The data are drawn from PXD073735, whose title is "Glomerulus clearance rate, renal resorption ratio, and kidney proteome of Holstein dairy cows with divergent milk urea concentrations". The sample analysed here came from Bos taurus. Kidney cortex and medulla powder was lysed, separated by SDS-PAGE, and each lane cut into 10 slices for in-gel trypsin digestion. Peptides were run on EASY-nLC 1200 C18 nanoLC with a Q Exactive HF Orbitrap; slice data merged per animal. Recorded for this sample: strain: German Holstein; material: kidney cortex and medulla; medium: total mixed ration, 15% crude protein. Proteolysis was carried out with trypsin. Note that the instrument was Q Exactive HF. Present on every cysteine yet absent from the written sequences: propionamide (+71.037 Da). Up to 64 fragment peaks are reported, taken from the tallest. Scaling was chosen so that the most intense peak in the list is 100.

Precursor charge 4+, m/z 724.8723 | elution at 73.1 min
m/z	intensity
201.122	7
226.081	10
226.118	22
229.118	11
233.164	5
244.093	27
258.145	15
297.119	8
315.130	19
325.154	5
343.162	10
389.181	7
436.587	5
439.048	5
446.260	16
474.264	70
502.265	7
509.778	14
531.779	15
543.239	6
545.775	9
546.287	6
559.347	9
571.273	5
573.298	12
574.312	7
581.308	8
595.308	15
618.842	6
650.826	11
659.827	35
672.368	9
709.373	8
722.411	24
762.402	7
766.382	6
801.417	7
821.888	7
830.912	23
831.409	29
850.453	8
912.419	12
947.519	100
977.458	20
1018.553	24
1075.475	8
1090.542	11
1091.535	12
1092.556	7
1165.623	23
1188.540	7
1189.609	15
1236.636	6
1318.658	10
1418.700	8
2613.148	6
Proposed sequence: TGLSLKDM(ox)DLVEVNEAFAPQYLAVEK [firm]
PTMs: oxidation on M8; Theoretical neutral mass: 2895.4576 Da; Matched intensity: 84%; From protein: 3-ketoacyl-CoA thiolase, mitochondrial (ACAA2, Q3T0R7); Protein positions: 307-332; Protein's organism: Bos taurus; Precursor neutral mass: 2895.460 Da; Residues the ladder does not order: T1-D7, M8-D9, A23-K26
Assignments:
947.519 → y8
474.264 → y8^2
659.827 → b12^2
831.409 → b15^2 isotope
244.093 → NE internal
1018.553 → y9
722.411 → y6
1165.623 → y10
830.912 → b15^2
226.118 → PQ internal
977.458 → b9
315.130 → NEA internal
446.260 → y4
595.308 → b11^2
258.145 → y2-H2O
1189.609 → b11
509.778 → y9^2
1091.535 → y19^2
573.298 → PQYLA internal
229.118 → DL internal
1090.542 → b10
650.826 → b12-H2O^2
226.081 → NE-H2O internal
1318.658 → b12
343.162 → EVN internal
672.368 → PQYLAV internal
545.775 → b10^2
559.347 → y5
850.453 → y7
297.119 → NEA-H2O internal
709.373 → b13^2
201.122 → LS internal
389.181 → PQY internal
502.265 → PQYL internal
821.888 → b15-H2O^2
574.312 → y10-H2O^2
766.382 → b14^2
618.842 → y11^2